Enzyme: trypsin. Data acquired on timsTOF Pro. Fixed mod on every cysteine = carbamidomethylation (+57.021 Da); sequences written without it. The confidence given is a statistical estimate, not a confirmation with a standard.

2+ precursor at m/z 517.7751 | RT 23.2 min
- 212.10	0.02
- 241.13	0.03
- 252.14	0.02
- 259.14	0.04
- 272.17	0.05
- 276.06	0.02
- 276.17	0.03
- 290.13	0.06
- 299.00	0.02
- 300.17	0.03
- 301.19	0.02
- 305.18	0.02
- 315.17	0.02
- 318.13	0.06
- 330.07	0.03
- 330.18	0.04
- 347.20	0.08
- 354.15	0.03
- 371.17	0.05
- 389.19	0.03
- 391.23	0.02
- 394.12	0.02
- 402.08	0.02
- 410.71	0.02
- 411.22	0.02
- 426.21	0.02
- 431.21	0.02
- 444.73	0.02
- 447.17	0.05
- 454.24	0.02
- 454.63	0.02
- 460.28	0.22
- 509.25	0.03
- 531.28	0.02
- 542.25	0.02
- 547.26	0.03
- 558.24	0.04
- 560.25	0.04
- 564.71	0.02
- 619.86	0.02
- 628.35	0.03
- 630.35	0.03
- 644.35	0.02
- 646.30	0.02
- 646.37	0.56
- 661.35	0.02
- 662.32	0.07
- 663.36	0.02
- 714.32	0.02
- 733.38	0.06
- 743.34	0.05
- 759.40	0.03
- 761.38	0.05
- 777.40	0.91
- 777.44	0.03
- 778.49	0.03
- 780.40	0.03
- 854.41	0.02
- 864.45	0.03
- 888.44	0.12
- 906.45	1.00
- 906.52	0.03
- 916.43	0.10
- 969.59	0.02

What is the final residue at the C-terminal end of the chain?
R, arginine.

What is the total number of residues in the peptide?
Length: 8 residues.

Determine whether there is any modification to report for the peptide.
No, none.

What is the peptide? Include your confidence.
KEMWLATR (99%)

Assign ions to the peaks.
276.17 is y2, 347.20 is y3, 460.28 is y4, 646.37 is y5, 777.40 is y6, 906.45 is y7, 389.19 is b3, 759.40 is b6, 259.14 is y2-NH3, 330.18 is y3-NH3, 628.35 is y5-H2O, 315.17 is y5-NH3++, 888.44 is y7-H2O, 444.73 is y7-H2O++, 371.17 is b3-H2O, 558.24 is b4-NH3, 509.25 is precursor-NH3++, 272.17 is int(WL-CO), 290.13 is int(MW-CO), 300.17 is int(WL), 318.13 is int(MW), 431.21 is int(MWL), 447.17 is int(EMW)

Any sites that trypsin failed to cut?
The peptide has 1, after K1.